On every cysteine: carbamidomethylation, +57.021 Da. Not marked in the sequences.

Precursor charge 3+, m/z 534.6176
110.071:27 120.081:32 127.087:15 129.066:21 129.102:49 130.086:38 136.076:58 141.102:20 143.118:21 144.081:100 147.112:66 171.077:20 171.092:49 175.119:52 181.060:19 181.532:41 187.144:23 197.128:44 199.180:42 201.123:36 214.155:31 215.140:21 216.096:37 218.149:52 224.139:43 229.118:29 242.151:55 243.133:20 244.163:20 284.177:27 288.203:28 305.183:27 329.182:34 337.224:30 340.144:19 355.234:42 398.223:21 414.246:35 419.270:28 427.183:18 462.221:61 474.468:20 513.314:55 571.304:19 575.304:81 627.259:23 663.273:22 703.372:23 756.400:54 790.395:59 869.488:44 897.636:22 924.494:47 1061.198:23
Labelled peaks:
129.10 y_1-H2O+
130.09 y_1-NH3+
147.11 y_1+
201.12 y_2-NH3+
214.16 a_2+
218.15 y_2+
224.14 b_2-H2O+
242.15 b_2+
329.18 y_3-H2O+
337.22 b_3-H2O+
355.23 b_3+
462.22 y_4+
575.30 y_5+
703.37 y_6+
790.40 y_7+
Top candidate: QLLLESQSQLDEAK (high, 99%)
Mods: none; Formula: C68H116N18O26; Theoretical neutral mass: 1600.8308 Da; Bond coverage: 8 of 13; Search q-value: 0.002; From protein: Ribosome-binding protein 1 (Rrbp1, Q99PL5); Protein positions: 1427-1440; Precursor neutral mass: 1600.831 Da; Order taken from the database: Q1-L2, L4-Q7, D11-E12

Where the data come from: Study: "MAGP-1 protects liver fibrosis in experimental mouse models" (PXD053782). The sample under study is from Mus musculus. Liver decellularized with NaCl then SDS and acetone wash; reduced, alkylated, PNGase F deglycosylated, digested with Lys-C and trypsin, C18 desalted; nanoLC on C18 column, Orbitrap Eclipse with FAIMS, label-free DDA with HCD. Experimental condition: material: liver extracellular matrix scaffold; genotype: wild type (Mfap2+/+ littermate); treatment: carbon tetrachloride (CCl4) injection; time: 8 weeks of CCl4; extract: decellularized insoluble matrix, in-solution digest. The proteins were cleaved with trypsin. The data were collected using HCD fragmentation.